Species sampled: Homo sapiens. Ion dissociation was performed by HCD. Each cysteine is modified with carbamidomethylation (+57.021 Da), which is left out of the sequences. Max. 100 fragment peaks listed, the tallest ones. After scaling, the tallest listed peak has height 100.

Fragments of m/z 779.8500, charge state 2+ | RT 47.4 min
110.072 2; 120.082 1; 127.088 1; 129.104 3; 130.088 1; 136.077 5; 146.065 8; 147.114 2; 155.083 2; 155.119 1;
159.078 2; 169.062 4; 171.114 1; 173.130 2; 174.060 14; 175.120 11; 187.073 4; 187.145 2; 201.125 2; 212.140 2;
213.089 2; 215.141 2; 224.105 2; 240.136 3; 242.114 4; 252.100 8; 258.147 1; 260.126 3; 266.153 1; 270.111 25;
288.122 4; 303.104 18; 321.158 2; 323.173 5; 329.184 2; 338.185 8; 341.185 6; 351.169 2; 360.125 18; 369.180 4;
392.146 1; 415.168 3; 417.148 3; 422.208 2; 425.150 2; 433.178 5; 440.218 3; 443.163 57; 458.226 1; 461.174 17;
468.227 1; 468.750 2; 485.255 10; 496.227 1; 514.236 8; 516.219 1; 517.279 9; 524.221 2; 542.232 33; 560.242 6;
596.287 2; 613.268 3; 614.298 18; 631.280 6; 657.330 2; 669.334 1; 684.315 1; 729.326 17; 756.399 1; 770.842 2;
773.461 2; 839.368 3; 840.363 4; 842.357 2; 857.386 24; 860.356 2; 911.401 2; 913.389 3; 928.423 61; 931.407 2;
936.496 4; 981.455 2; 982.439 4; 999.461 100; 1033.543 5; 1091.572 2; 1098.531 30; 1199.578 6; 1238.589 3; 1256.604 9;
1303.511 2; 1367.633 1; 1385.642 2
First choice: [+42.0106]-MEGTVAAQDEFYR (near certain)
Modifications: acetylation on the N-terminus
Molecular formula: C67H99N17O24S
Precursor mass error: +5.4 ppm
Explained intensity: 82%
Cleavages seen: 12 of 12
Protein: Tyrosine-protein kinase CSK (CSK, P41240)
Measured neutral mass: 1557.685 Da
Order taken from the database: none
Ions assigned: 999.461 [y8], 928.423 [y7], 443.163 [b4-H2O], 542.232 [b5-H2O], 1098.531 [y9], 270.111 [internal EGT-H2O], 857.386 [y6], 360.125 [b3], 614.298 [y4], 303.104 [b2], 461.174 [b4], 729.326 [y5], 174.060 [b1], 175.120 [y1], 485.255 [y3], 1256.604 [y11], 338.185 [y2], 146.065 [a1], 631.280 [b6], 1199.578 [y10], 560.242 [b5], 433.178 [a4], 136.077 [imm. Y], 288.122 [internal EGT], 840.363 [y6-NH3], 982.439 [y8-NH3], 187.073 [internal EG], 169.062 [internal EG-H2O], 1238.589 [y11-H2O], 613.268 [b6-H2O], 240.136 [internal GTV-H2O], 839.368 [y6-H2O], 201.125 [internal TV], 321.158 [y2-NH3], 173.130 [internal TV-CO], 596.287 [y4-H2O], 159.078 [internal GT], 911.401 [y7-NH3], 329.184 [internal GTVA], 981.455 [y8-H2O], 1385.642 [y12], 770.842 [parent-H2O++], 258.147 [internal GTV], 171.114 [internal VA], 1367.633 [y12-H2O], 468.227 [y3-NH3], 120.082 [imm. F], 392.146 [internal DEF]